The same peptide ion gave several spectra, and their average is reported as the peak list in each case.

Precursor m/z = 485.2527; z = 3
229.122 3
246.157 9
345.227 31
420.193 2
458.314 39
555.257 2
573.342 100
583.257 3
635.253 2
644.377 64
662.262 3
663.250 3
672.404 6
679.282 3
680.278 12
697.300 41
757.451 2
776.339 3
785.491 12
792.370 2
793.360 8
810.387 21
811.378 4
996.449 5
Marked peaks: 573.342 [y5], 644.377 [y6], 697.300 [b6], 458.314 [y4], 345.227 [y3], 810.387 [b7], 680.278 [b6-NH3], 246.157 [y2], 793.360 [b7-NH3], 996.449 [b9], 811.378 [b7 iso1], 229.122 [DL internal], 679.282 [b6-H2O], 583.257 [b5], 792.370 [b7-H2O], 757.451 [y7], 420.193 [b4], 555.257 [a5]
Candidates, best first:
  FTNGYNLADLVAR, probability 99%
Formula: C65H100N18O20 | Theoretical neutral mass: 1452.7361 Da | Order not fixed by the main ion series: F1-G4, A12-R13

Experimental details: This one is from Zea mays. Precursors were fragmented using CID.